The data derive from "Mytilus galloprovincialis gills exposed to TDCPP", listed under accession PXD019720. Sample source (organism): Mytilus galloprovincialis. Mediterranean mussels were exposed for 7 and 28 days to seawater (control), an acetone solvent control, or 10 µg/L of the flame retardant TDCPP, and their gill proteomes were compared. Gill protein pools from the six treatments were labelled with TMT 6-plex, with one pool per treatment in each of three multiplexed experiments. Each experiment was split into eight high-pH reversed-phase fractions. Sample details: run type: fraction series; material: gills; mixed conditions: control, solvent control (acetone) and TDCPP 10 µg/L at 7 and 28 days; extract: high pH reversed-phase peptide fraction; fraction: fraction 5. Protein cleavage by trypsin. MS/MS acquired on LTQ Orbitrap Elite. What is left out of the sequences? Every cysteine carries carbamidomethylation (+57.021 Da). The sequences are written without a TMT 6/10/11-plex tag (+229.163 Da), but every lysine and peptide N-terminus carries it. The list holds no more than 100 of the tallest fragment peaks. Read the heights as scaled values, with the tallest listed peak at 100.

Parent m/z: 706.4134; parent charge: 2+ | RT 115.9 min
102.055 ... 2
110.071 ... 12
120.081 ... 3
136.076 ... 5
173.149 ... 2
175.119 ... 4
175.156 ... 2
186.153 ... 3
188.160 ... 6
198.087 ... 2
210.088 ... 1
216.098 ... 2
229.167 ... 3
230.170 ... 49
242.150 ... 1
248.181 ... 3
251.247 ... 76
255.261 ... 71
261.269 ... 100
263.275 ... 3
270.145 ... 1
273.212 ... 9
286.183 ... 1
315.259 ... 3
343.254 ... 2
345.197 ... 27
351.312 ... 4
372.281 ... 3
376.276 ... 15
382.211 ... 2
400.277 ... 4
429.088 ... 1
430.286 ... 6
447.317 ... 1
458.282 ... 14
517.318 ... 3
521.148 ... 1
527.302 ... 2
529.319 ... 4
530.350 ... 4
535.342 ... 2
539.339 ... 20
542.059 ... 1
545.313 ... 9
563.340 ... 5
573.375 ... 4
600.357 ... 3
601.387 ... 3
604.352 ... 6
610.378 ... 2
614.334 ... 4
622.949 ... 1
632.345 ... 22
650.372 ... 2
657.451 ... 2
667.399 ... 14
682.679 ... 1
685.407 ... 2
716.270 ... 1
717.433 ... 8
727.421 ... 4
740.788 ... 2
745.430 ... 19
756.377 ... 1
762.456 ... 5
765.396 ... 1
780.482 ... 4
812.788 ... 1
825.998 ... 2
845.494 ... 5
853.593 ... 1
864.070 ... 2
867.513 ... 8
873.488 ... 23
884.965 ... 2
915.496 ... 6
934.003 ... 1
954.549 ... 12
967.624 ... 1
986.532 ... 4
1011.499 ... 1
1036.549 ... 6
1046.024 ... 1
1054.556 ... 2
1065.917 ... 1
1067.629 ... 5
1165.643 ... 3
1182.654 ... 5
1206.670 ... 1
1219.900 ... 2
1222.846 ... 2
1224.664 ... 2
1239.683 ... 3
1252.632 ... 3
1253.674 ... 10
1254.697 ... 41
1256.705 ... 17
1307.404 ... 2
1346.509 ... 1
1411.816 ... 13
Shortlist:
  DLSSLQYK: 99%
Calculated mass: 1410.8124 Da
Share of listed intensity explained: 38%
Backbone bonds with an ion: 7 of 7
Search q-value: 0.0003
Ions assigned: immonium Y at 136.08 | whole tag at 230.17 | b1 at 345.20 | y1 at 376.28 | a2 at 430.29 | b2 at 458.28 | a3 at 517.32 | b3-H2O at 527.30 | y2 at 539.34 | b3 at 545.31 | a4 at 604.35 | b4-H2O at 614.33 | b4 at 632.35 | y3-NH3 at 650.37 | y3 at 667.40 | a5 at 717.43 | b5-H2O at 727.42 | b5 at 745.43 | y4 at 780.48 | a6 at 845.49 | y5 at 867.51 | b6 at 873.49 | y6 at 954.55 | b7 at 1036.55 | y7 at 1067.63 | prec at 1411.82